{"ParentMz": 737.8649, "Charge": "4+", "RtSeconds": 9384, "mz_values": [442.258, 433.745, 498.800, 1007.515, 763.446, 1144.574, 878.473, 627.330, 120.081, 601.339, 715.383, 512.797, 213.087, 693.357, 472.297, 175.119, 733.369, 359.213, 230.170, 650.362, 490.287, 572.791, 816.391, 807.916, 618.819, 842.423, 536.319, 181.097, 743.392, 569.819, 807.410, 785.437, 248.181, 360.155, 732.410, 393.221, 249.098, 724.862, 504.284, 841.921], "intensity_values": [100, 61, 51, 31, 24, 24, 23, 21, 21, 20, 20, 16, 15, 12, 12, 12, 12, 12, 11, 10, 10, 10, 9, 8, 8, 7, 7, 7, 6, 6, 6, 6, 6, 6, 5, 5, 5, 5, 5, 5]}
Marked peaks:
y1+: 175.119
y4+: 536.319
y5+: 650.362
y6+: 763.446
y7+: 878.473
y8+: 1007.515
y9+: 1144.574
y9++: 572.791
y13++: 816.391
b1+: 359.213
b2+: 472.297
b3+: 601.339
b4+: 715.383
internal PDF: 360.155
imm. F: 120.081
tag ion: 230.170
What it could be:
  [TMT6plex]-EIENM[Oxidation]ILNDPDFQHEDLNFLTR, near certain
Molecular formula: C126[13C]4H199N32[15N]O43S; Monoisotopic mass: 2947.4225 Da; Precursor error: +2.7 ppm; Bonds covered: 12 of 21; Precursor neutral mass: 2947.430 Da; Order not shown by the fragments: M5-D9, P10-Q13, F19-T21

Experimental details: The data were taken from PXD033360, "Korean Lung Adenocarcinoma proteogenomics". Sample: Homo sapiens. Conditions of this sample: material: lung tissue; clinical group: never-smoker lung adenocarcinoma without EGFR or ALK alteration; extract: tryptic peptides, high-pH reversed-phase fraction, global proteome; fraction: 23. For digestion, trypsin was used. The spectra come from Q Exactive, and fragmentation was by HCD.